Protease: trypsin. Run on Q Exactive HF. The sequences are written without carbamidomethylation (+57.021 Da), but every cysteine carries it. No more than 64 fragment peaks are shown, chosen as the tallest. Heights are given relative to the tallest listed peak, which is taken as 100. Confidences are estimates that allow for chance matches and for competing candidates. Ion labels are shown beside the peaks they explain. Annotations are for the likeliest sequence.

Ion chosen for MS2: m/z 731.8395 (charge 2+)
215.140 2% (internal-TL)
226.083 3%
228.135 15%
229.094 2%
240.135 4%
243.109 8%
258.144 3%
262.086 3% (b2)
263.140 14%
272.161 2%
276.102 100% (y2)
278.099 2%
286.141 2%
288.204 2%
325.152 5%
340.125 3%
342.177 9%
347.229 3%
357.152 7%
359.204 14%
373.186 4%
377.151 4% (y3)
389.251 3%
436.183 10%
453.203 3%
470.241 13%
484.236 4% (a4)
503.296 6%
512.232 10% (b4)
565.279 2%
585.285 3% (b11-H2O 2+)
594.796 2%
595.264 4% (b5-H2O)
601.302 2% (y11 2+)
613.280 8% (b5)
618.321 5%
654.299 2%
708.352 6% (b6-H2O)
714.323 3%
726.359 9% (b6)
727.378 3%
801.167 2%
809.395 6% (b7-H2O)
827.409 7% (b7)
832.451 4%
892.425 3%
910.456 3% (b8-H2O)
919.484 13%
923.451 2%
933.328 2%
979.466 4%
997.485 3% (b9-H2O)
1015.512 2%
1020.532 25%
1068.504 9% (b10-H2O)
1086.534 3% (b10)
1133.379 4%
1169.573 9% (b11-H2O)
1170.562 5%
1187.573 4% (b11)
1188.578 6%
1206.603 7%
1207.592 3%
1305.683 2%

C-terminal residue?
That is cysteine (C).

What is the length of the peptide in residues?
Number of residues: 13.

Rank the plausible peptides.
TCIHTLTTSATPC, 0.99